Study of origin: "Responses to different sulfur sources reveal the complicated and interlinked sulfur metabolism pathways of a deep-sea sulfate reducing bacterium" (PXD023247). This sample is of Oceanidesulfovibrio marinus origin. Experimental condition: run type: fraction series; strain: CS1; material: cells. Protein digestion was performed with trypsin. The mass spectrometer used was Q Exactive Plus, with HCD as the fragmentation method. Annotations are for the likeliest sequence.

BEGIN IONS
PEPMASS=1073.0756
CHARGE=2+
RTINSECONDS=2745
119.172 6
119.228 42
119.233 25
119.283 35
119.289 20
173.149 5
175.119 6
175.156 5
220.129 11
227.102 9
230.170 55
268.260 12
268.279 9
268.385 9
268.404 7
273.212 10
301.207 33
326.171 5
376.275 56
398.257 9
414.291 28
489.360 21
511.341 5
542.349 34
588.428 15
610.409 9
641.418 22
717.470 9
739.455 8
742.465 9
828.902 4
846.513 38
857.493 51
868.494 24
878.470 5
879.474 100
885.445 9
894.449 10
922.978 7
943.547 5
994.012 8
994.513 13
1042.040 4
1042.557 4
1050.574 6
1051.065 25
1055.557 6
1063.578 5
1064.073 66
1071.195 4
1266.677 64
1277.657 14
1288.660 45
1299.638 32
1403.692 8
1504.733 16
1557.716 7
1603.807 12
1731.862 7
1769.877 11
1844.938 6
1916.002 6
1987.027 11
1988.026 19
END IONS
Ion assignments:
230.170	intact tag
273.212	a1
301.207	b1
376.275	y1
414.291	b2
489.360	y2
542.349	b3
588.428	y3
641.418	b4
717.470	y4
742.465	b5
846.513	y5
879.474	b6
922.978	y14++
1064.073	prec-H2O++
1266.677	y9
1299.638	b10
1403.692	y10
1504.733	y11
1557.716	b12
1603.807	y12
1731.862	y13
1769.877	b14
1844.938	y14
Peptide: [TMT6plex]-ALQVTDGTFDEEVLK[TMT6plex] with a sodium ion in place of a proton (+21.982 Da) (unlocalised)
Confidence in the match: 90%